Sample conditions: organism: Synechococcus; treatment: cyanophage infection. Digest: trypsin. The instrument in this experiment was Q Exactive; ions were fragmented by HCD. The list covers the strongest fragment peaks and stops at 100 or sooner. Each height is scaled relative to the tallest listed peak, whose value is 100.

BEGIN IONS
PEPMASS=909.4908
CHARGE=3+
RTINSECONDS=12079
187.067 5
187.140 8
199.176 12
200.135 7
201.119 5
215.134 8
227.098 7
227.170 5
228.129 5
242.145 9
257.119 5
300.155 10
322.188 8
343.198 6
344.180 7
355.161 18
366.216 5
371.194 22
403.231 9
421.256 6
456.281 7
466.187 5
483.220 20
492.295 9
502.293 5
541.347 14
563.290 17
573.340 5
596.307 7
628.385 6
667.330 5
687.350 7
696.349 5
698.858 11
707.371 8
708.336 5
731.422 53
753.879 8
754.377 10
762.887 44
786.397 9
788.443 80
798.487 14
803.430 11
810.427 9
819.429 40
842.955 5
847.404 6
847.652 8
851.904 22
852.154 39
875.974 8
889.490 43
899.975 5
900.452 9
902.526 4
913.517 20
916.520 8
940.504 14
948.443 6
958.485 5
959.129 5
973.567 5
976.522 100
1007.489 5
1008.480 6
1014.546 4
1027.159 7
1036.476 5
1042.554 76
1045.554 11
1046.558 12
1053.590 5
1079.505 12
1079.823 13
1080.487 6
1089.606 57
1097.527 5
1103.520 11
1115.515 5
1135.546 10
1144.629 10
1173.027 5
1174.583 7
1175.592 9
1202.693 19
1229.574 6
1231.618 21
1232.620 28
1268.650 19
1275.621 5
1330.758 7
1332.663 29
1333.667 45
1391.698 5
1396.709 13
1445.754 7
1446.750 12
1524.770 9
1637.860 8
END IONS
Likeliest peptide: RITGISGLDEPEQQLLSTGPAAAVFR (0.99)
Modified residues: none | Theoretical neutral mass: 2725.4399 Da | Backbone bonds with an ion: 15 of 25 | Residues the ladder does not order: R1-I5, S6-L8, P11-E12, P20-A22, F25-R26
Marked peaks: y2 at 322.188 | y3 at 421.256 | y4 at 492.295 | y7 at 731.422 | y7 2+ at 366.216 | y8 at 788.443 | y9 at 889.490 | y10 at 976.522 | y11 at 1089.606 | y12 at 1202.693 | y13 at 1330.758 | y16 2+ at 842.955 | b5 at 541.347 | b8 at 798.487 | b9 at 913.517 | b10 at 1042.554 | b12 at 1268.650 | b13 at 1396.709 | b13 2+ at 698.858 | b14 at 1524.770 | b14 2+ at 762.887 | b15 at 1637.860 | b15 2+ at 819.429 | b16 2+ at 875.974 | b14-H2O 2+ at 753.879 | b14-NH3 2+ at 754.377 | b15-H2O 2+ at 810.427 | int PEQ at 355.161 | int PEQQ at 483.220 | int PEQQL at 596.307